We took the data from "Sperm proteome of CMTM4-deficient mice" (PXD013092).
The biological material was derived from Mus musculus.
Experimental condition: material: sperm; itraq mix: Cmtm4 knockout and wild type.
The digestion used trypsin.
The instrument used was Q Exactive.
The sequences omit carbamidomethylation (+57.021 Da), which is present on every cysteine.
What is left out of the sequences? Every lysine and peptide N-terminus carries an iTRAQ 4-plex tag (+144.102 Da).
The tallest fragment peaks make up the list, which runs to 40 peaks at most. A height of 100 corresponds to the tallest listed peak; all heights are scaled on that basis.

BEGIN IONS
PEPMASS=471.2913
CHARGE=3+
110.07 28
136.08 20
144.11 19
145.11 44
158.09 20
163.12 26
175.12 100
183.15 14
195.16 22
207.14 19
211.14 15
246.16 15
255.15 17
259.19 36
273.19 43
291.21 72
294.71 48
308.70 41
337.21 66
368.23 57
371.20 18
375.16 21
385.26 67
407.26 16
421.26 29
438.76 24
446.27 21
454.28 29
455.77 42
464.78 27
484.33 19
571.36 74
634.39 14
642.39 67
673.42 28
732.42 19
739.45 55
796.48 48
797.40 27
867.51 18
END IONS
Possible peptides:
1) KQAGPASVPLR - very high
Mods: only the fixed ones
Calculated monoisotopic mass: 1410.8551 Da
Matched intensity: 60%
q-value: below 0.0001
Protein: Protein disulfide-isomerase A3 (Pdia3, P27773)
Taxon: Mus musculus
Observed mass: 1410.852 Da
What each peak is: 145.11 = tag ion, 158.09 = y1-NH3, 175.12 = y1, 183.15 = int. PL-CO, 211.14 = int. PL, 273.19 = b2 2+, 308.70 = b3 2+, 337.21 = b4 2+, 368.23 = y3-NH3, 385.26 = y3, 421.26 = b6 2+, 455.77 = b7-H2O 2+, 464.78 = b7 2+, 484.33 = y4, 571.36 = y5, 642.39 = y6, 673.42 = b4, 739.45 = y7, 867.51 = y9